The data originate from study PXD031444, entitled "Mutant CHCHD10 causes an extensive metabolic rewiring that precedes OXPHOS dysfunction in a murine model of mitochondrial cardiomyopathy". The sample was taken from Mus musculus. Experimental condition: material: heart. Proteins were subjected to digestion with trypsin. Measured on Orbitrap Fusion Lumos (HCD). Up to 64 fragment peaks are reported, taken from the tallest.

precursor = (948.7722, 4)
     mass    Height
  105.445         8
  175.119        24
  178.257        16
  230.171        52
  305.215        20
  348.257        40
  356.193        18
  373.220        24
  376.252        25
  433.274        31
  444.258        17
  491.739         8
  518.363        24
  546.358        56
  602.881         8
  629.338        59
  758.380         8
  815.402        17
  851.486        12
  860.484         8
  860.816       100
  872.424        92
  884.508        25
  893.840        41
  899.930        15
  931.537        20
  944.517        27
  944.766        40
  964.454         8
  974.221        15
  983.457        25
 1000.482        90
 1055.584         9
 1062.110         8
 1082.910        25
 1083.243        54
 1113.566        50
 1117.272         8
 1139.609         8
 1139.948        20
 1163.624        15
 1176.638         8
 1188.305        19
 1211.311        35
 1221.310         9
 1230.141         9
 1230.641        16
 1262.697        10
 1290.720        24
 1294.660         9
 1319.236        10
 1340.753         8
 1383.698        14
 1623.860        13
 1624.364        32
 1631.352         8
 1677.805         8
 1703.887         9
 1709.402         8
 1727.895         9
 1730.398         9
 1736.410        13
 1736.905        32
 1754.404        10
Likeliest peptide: (tmtpro)-AGIPK(tmtpro)EEVK(tmtpro)EVYMGNVIQGGEGQAPTR and a sodium ion in place of a proton (+21.982 Da), position not fixed by the fragments (90%)
From protein: Acetyl-CoA acetyltransferase, mitochondrial (Acat1, Q8QZT1); Taxon: Mus musculus; Observed mass: 3791.060 Da
Labelled peaks:
175.119 → y1
305.215 → intact tag
348.257 → a1
356.193 → y3-NH3
373.220 → y3
376.252 → b1
433.274 → b2
444.258 → y4
491.739 → y10-H2O++
518.363 → a3
546.358 → b3
602.881 → b6++
629.338 → y6
758.380 → y7
815.402 → y8
860.816 → b15+++
872.424 → y9
893.840 → b16+++
931.537 → b17+++
944.517 → precursor-NH3++++
944.766 → precursor-NH3++++ 13C
964.454 → y18++
974.221 → b18+++
983.457 → y10-NH3
1000.482 → y10
1082.910 → y24+++
1083.243 → y24+++ 13C
1113.566 → y11
1139.609 → y26+++
1139.948 → y26+++ 13C
1230.141 → y20++
1230.641 → y20++ 13C
1290.720 → b15++
1294.660 → y21++
1383.698 → y14
1623.860 → y24++
1624.364 → y24++ 13C
1677.805 → y16